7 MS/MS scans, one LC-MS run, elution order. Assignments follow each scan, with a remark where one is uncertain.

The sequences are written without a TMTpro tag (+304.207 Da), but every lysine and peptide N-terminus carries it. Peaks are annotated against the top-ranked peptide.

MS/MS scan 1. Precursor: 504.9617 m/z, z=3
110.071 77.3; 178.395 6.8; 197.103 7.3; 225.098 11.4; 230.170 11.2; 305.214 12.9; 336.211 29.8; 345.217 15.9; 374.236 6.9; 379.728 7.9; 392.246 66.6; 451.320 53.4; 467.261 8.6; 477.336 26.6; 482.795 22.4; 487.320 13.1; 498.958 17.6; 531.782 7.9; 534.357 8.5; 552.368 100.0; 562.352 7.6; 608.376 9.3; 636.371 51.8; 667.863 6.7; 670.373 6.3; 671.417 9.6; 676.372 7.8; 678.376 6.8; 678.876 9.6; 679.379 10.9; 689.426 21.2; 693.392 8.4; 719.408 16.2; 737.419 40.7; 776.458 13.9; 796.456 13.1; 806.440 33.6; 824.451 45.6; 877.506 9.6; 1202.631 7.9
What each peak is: 110.071 immonium H, 197.103 internal SH-CO, 225.098 internal SH, 305.214 whole tag, 336.211 y3-H2O 2+, 345.217 y3 2+, 379.728 y4-H2O 2+, 392.246 b1, 451.320 y1, 477.336 a2, 487.320 b2-H2O, 498.958 p-H2O 3+, 531.782 b7 2+, 534.357 y2-H2O, 552.368 y2, 608.376 a3, 636.371 b3, 671.417 y3-H2O, 689.426 y3, 719.408 b4-H2O, 737.419 b4, 776.458 y4, 796.456 a5, 806.440 b5-H2O, 824.451 b5, 877.506 y5
Candidates:
- SLMTSHTK | secure, 99%
Mass error: +0.4 ppm; Bond coverage: 6 of 7; Source protein: Regulator of Ty1 transposition protein 102 (RTT102, P53330); Position in protein: 95-102; Species: Saccharomyces cerevisiae; Observed mass: 1511.863 Da

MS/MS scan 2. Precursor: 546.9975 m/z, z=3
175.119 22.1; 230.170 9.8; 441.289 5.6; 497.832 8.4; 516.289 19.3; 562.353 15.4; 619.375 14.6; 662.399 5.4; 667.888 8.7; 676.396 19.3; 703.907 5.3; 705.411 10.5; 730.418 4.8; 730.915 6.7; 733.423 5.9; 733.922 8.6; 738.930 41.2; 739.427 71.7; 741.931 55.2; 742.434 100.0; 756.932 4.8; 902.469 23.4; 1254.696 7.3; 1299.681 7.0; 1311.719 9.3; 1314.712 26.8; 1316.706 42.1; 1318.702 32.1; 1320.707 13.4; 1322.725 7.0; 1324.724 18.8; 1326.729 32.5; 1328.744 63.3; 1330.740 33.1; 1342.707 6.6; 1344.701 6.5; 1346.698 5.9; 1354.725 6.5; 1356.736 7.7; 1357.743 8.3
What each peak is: 175.119 y1, 441.289 b3 2+, 497.832 b4 2+, 516.289 y4, 562.353 b5 2+, 619.375 b6 2+, 667.888 b7-NH3 2+, 676.396 b7 2+, 902.469 y8
Candidates:
- KGSLENNIR | secure, 99%
Mass error: -0.2 ppm; Bond coverage: 7 of 8; Source protein: Large ribosomal subunit protein uL16 (RPL10, P41805); Position in protein: 203-211; Species: Saccharomyces cerevisiae; Observed mass: 1637.971 Da

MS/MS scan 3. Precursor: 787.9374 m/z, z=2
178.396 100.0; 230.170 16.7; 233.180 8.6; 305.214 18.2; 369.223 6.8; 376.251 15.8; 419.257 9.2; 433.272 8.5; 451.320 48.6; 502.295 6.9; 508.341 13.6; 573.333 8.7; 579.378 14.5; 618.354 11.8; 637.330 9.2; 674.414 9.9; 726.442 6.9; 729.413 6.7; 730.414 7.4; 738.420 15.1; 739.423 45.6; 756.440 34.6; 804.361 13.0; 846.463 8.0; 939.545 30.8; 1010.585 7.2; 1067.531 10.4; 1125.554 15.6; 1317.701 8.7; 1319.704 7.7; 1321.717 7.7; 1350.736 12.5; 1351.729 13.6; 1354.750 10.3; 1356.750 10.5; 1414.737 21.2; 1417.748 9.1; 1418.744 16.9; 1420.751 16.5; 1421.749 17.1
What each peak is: 305.214 whole tag, 376.251 b1, 451.320 y1, 618.354 b3, 729.413 y3, 846.463 b5
Candidates:
- AQNIDYDK | probable, 90%
Mass error: +0.3 ppm; Bond coverage: 4 of 7; Source protein: Tryptophan--tRNA ligase, cytoplasmic (WRS1, Q12109); Position in protein: 42-49; Species: Saccharomyces cerevisiae; Observed mass: 1573.860 Da

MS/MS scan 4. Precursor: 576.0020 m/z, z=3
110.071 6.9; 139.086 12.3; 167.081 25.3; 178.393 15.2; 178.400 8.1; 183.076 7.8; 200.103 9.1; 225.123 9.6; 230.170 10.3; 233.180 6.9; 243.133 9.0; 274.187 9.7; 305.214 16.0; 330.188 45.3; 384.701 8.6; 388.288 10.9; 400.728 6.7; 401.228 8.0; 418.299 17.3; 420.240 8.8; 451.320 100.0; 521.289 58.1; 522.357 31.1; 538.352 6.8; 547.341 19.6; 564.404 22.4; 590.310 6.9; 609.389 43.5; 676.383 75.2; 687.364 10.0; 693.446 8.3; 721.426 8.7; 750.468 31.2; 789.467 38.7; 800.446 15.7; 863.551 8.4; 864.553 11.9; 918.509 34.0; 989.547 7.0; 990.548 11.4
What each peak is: 200.103 internal AQ, 225.123 internal EL-H2O, 243.133 internal EL, 305.214 whole tag, 418.299 b1, 451.320 y1, 522.357 y2, 547.341 b2, 609.389 y3, 676.383 b3, 789.467 b4, 918.509 b5, 989.547 b6
Candidates:
- LEELEAQSAK | secure, 99%
Mass error: +2.1 ppm; Bond coverage: 9 of 9; Source protein: Seventh homolog of septin 1 (SHS1, Q07657); Position in protein: 479-488; Species: Saccharomyces cerevisiae; Observed mass: 1724.984 Da

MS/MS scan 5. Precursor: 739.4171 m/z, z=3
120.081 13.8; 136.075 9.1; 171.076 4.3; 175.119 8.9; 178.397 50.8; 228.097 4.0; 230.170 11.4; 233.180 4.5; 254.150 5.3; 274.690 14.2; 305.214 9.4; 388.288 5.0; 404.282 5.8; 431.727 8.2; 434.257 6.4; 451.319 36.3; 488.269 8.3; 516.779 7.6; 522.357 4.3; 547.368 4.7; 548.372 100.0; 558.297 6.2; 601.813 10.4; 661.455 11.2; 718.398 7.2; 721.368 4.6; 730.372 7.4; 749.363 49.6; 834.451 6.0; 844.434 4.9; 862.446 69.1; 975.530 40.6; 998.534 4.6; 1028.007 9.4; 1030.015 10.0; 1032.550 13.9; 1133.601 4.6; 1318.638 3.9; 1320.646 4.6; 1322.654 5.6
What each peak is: 120.081 immonium F, 274.690 y2 2+, 305.214 whole tag, 434.257 b1, 451.319 y1, 548.372 y2, 661.455 y3, 721.368 a4, 749.363 b4, 834.451 a5, 844.434 b5-H2O, 862.446 b5, 975.530 b6, 1032.550 b7, 1133.601 b8
Candidates:
- EEGEIIGTSSTFLPK | secure, 99%
Mass error: +2.8 ppm; Bond coverage: 9 of 14; Source protein: Protein GLC8 (GLC8, P41818); Position in protein: 56-70; Species: Saccharomyces cerevisiae; Observed mass: 2215.229 Da

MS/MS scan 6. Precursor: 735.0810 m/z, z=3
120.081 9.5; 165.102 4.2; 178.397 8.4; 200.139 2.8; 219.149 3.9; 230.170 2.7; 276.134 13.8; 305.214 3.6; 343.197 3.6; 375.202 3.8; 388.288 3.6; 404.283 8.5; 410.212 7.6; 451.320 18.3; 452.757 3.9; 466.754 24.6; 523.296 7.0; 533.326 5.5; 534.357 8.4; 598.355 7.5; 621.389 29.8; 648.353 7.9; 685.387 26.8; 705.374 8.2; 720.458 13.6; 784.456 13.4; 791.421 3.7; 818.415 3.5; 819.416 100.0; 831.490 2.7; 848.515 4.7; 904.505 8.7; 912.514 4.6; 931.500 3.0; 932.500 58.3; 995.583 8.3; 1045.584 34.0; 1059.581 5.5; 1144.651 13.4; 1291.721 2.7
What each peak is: 120.081 immonium F, 276.134 internal FQ, 305.214 whole tag, 343.197 y3 2+, 375.202 internal VFQ, 404.283 b1, 451.320 y1, 533.326 b2, 534.357 y2-CH4SO, 598.355 y2, 621.389 y3-CH4SO, 648.353 b3, 685.387 y3, 705.374 b4, 720.458 y4-CH4SO, 784.456 y4, 791.421 a5, 819.416 b5, 848.515 y5-CH4SO, 904.505 a6, 912.514 y5, 932.500 b6, 995.583 y6-CH4SO, 1045.584 b7, 1059.581 y6, 1144.651 b8, 1291.721 b9
Candidates:
- VEDGNILVFQVSM[Oxidation]K | secure, 99%
Mass error: -0.2 ppm; Bond coverage: 13 of 13; Source protein: Large ribosomal subunit protein uL23 (RPL25, P04456); Position in protein: 76-89; Species: Saccharomyces cerevisiae; Observed mass: 2202.221 Da

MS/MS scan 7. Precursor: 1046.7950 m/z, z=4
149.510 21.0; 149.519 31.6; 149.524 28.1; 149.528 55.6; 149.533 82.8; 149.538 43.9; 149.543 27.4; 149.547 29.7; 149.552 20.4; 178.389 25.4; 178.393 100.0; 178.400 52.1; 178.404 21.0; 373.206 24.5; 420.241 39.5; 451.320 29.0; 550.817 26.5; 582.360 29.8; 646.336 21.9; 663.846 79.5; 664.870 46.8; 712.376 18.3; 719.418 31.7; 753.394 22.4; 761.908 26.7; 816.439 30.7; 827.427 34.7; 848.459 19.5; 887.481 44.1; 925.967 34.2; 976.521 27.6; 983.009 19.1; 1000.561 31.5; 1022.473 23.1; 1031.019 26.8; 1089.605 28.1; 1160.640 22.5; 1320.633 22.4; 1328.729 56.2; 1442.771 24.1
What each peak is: 420.241 b1, 451.320 y1, 582.360 y2, 646.336 b3, 664.870 y9 2+, 719.418 y3, 816.439 b5, 848.459 y4, 887.481 b6, 976.521 y5, 1000.561 b7, 1089.605 y6, 1160.640 y7, 1328.729 y9, 1442.771 y10
Candidates:
- DPEVAAIM[Oxidation]QDPVMQSILQQAQQNPAALQEHMK | uncertain, 50%
- DPEVAAIMQDPVM[Oxidation]QSILQQAQQNPAALQEHMK | outside chance, 35%
The site of the modification is ambiguous.
Source protein: Heat shock protein STI1 (STI1, P15705); Position in protein: 537-568; Species: Saccharomyces cerevisiae; Observed mass: 4183.151 Da

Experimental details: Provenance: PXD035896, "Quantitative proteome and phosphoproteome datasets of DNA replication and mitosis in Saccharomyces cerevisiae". Sampled organism(s): Saccharomyces cerevisiae. The sample: strain: W303; material: cells; genotype: wild type; medium: YEPD (yeast extract, peptone, glucose); method: TMT isobaric labelling. Peptides were generated by digestion with trypsin. Fragmentation technique: HCD.